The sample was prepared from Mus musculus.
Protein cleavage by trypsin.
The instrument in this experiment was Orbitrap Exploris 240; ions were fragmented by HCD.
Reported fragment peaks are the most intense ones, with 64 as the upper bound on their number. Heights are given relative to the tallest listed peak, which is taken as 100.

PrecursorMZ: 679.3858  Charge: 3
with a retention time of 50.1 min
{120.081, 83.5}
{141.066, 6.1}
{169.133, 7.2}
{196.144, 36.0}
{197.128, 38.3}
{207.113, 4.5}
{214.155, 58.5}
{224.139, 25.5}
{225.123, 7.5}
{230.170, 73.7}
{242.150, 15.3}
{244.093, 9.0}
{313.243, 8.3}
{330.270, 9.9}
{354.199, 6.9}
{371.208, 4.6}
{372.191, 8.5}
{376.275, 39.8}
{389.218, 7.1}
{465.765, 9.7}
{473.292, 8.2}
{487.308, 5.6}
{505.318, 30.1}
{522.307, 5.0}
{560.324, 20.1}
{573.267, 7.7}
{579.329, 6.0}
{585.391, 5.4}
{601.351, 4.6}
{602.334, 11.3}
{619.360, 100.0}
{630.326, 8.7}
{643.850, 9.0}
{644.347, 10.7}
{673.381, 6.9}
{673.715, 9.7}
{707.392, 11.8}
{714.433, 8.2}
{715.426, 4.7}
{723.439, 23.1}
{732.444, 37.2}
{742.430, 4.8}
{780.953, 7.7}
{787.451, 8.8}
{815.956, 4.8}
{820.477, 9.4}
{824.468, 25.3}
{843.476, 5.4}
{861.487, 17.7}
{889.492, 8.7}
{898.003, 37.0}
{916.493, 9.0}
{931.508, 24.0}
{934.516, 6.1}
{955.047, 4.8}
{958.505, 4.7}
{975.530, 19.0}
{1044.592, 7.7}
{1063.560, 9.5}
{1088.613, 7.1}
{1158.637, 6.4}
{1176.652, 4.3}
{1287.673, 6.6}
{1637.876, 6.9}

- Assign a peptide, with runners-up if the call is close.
  QLFSDK(tmt)LNEINEK(tmt)
ID confidence: 99%
Also possible: none in contention

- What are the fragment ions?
  120.08 (Imm-F), 214.16 (a2), 224.14 (b2-H2O), 225.12 (b2-NH3), 230.17 (tag ion), 242.15 (b2), 244.09 (int. NE), 371.21 (b3-H2O), 372.19 (b3-NH3), 376.28 (y1), 389.22 (b3), 465.77 (b6-H2O++), 473.29 (int. DK(tmt)), 487.31 (y2-H2O), 505.32 (y2), 522.31 (b7-H2O++), 560.32 (int. SDK(tmt)), 573.27 (b5-H2O), 579.33 (b8-H2O++), 585.39 (int. K(tmt)LN), 601.35 (y3-H2O), 602.33 (y3-NH3), 619.36 (y3), 643.85 (b9-H2O++), 644.35 (b9-NH3++), 673.38 (p-H2O+++), 673.72 (p-NH3+++), 707.39 (int. FSDK(tmt)), 714.43 (y4-H2O), 723.44 (y8++), 732.44 (y4), 780.95 (y9++), 815.96 (y10-NH3++), 824.47 (y10++), 843.48 (y5-H2O), 861.49 (y5), 889.49 (y11-NH3++), 898.00 (y11++), 931.51 (b6-NH3), 958.51 (y6-NH3), 975.53 (y6), 1044.59 (b7-NH3), 1088.61 (y7), 1158.64 (b8-NH3), 1287.67 (b9-NH3)